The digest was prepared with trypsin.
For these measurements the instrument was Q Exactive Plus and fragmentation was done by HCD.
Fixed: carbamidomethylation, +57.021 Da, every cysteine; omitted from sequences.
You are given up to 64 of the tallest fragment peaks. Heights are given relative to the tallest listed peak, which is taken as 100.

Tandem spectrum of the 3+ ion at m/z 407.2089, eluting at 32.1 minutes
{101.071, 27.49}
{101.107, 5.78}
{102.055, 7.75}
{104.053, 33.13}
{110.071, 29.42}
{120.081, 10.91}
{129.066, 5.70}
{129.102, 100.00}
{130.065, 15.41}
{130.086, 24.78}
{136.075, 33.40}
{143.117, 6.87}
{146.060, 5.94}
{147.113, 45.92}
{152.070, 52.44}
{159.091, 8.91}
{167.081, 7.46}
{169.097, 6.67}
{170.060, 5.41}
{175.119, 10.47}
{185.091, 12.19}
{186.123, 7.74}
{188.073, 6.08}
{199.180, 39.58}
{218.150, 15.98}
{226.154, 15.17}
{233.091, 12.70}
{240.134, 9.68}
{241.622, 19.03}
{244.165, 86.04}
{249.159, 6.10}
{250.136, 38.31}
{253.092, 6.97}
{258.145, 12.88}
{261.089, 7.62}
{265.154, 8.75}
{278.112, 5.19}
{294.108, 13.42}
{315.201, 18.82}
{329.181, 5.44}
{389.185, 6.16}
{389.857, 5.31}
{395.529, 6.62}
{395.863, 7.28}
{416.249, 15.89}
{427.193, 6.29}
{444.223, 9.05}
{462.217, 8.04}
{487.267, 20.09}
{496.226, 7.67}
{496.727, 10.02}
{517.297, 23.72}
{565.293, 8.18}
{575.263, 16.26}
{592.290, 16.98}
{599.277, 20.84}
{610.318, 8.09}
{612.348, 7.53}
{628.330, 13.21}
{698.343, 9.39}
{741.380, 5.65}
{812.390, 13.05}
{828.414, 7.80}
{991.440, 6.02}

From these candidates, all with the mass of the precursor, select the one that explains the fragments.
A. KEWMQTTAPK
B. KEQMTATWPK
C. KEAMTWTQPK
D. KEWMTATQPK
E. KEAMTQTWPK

A fits best. b and y ions matched to peaks: 8 for A, 3 for B, 4 for C, 5 for D and 4 for E.

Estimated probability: 0.99
Identified fragments: y1-H2O (129.102), y2 (244.165), y1 (147.113), M immonium (104.053), Q immonium (101.071), y1-NH3 (130.086), y5 (517.297), y3 (315.201), b4 (575.263), y4 (416.249), y2-H2O (226.154), y6-NH3 (628.330), b2 (258.145), b2-H2O (240.134), b3 (444.223), W immonium (159.091), E immonium (102.055), b3-NH3 (427.193), a1 (101.107)